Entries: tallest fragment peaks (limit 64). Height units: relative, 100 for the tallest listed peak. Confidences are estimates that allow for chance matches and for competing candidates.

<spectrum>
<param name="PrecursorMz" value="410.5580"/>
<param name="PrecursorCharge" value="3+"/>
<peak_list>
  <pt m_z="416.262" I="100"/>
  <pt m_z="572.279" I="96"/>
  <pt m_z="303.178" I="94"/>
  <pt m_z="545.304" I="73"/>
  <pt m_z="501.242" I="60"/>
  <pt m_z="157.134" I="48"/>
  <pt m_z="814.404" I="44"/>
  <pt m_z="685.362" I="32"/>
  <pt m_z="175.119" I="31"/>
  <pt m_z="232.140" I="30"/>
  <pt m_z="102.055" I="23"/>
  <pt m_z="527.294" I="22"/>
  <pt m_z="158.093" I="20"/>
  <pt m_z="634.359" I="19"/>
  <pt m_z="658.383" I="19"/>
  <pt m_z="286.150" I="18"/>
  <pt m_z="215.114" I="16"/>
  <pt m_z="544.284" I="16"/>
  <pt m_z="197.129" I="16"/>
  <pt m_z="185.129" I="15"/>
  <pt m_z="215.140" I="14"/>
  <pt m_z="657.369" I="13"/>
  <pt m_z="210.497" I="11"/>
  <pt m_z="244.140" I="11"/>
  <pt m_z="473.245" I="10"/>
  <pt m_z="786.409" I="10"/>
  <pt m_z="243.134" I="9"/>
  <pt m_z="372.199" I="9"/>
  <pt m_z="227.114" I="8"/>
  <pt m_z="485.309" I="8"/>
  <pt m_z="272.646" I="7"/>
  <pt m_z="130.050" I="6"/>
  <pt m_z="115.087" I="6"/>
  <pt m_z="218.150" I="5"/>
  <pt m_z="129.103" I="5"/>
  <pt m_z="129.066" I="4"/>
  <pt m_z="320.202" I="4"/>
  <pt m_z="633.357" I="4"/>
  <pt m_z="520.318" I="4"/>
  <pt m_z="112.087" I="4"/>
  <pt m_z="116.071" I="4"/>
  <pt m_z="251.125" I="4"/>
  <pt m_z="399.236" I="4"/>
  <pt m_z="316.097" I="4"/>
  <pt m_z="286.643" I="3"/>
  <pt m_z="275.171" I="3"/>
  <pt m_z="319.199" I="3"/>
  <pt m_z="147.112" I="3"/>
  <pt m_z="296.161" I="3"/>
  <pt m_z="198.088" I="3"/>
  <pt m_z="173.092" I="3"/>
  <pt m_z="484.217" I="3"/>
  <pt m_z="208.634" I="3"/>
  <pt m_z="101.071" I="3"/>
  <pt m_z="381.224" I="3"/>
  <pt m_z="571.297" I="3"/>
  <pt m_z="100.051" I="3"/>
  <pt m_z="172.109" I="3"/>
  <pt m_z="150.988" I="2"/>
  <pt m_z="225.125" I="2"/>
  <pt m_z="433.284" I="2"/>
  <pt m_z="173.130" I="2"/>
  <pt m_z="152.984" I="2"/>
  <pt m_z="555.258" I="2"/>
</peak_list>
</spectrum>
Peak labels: 175.12 y1+, 232.14 y2+, 303.18 y3+, 416.26 y4+, 208.63 y4++, 545.30 y5+, 658.38 y6+, 244.14 b2+, 372.20 b3+, 501.24 b4+, 251.13 b4++, 572.28 b5+, 286.64 b5++, 685.36 b6+, 814.40 b7+, 158.09 y1-NH3+, 215.11 y2-NH3+, 286.15 y3-NH3+, 399.24 y4-NH3+, 527.29 y5-H2O+, 227.11 b2-NH3+, 484.22 b4-NH3+, 555.26 b5-NH3+, 473.25 a4+, 544.28 a5+, 657.37 a6+, 786.41 a7+, 129.07 int AG, 157.13 int AL-CO, 185.13 int AL, 215.14 int LE-CO, 225.13 int LE-H2O, 243.13 int LE, 101.07 imm Q, 102.06 imm E, 112.09 imm R-NH3
Suggested sequence: SRQEALEIAGR
Estimated probability: 99%
Elemental formula: C50H88N18O18 | Theoretical neutral mass: 1228.6524 Da | Mass error: -0.2 ppm | Share of listed intensity explained: 86% | Bond coverage: 9 of 10 | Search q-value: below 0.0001 | Source protein: Translation initiation factor IF-3 (infC, P55872) | Species: Bacillus subtilis | Order not shown by the fragments: S1-R2

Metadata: Biological source: Bacillus subtilis subsp. subtilis str. 168. Sample details: strain: 168. Enzyme: trypsin. MS instrument: Q Exactive.